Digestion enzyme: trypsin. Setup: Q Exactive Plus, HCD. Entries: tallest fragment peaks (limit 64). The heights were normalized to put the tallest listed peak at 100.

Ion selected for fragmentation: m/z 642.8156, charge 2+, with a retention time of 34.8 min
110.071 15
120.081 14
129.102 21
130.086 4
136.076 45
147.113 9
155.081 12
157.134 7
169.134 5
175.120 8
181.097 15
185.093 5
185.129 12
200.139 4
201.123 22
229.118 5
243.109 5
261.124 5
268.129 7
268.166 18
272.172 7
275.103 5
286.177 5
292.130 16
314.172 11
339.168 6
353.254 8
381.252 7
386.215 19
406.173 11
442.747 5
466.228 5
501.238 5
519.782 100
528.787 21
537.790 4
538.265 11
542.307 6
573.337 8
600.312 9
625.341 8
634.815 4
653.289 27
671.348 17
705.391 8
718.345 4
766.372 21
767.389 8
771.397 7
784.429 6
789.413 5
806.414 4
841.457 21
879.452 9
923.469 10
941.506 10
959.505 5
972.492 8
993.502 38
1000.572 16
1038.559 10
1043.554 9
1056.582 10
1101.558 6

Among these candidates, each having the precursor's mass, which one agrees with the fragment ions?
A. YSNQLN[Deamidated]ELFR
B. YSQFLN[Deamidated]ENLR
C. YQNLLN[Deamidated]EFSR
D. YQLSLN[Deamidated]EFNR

C
The number of matched b and y ions is 1 for A, 1 for B, 8 for C and 3 for D.

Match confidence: 99%
Peak assignments:
175.120  y1
538.265  y4
653.289  y5
766.372  y6
879.452  y7
993.502  y8
292.130  b2
406.173  b3
275.103  b2-NH3
120.081  F immonium
136.076  Y immonium